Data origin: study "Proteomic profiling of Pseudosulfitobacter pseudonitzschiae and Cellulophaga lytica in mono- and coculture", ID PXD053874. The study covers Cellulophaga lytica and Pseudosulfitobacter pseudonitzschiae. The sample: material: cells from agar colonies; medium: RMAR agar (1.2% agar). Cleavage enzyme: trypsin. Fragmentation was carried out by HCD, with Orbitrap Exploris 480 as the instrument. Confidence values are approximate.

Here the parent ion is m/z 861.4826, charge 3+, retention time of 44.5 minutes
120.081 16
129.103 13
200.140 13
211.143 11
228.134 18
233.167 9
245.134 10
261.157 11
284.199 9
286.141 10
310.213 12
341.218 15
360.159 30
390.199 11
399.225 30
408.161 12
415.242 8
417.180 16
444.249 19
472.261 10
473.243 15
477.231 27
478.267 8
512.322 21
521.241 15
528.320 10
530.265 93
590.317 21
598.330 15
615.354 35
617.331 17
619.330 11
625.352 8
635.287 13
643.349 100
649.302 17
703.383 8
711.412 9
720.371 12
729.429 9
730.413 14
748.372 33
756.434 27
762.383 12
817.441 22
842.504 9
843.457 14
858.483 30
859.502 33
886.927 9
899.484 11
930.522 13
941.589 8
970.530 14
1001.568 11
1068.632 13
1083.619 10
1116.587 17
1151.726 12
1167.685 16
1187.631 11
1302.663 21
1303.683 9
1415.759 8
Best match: FLQNNKIPLVIDADALNIISENK
Probability correct: 99%
Modifications: none
Chemical formula: C116H192N30O36
Explained intensity: 30%
Cleavages seen: 14 of 22
Source protein: Bifunctional NAD(P)H-hydrate repair enzyme (nnrE, F0RHG2)
Location: 339-361
Neutral mass: 2581.426 Da
Residues the ladder does not order: F1-L2, Q3-I7, N17-I18, E21-K23
Fragment ions:
120.081 16 F immonium
129.103 13 y1-18
200.140 13 ?
211.143 11 ?
228.134 18 ?
233.167 9 a2
245.134 10 ?
261.157 11 b2
284.199 9 ?
286.141 10 ?
310.213 12 internal-PLV
341.218 15 internal-LNI
360.159 30 ?
390.199 11 y3
399.225 30 internal-VIDA
408.161 12 ?
415.242 8 ?
417.180 16 ?
444.249 19 ?
472.261 10 ?
473.243 15 ?
477.231 27 y4
478.267 8 b8^2
512.322 21 ?
521.241 15 ?
528.320 10 ?
530.265 93 ?
590.317 21 y5
598.330 15 ?
615.354 35 ?
617.331 17 ?
619.330 11 ?
625.352 8 ?
635.287 13 ?
643.349 100 ?
649.302 17 ?
703.383 8 ?
711.412 9 ?
720.371 12 ?
729.429 9 ?
730.413 14 ?
748.372 33 ?
756.434 27 ?
762.383 12 ?
817.441 22 y7
842.504 9 ?
843.457 14 ?
858.483 30 b7
859.502 33 ?
886.927 9 ?
899.484 11 ?
930.522 13 y8
941.589 8 ?
970.530 14 ?
1001.568 11 y9
1068.632 13 b9
1083.619 10 ?
1116.587 17 y10
1151.726 12 ?
1167.685 16 b10
1187.631 11 y11
1302.663 21 y12
1303.683 9 ?
1415.759 8 y13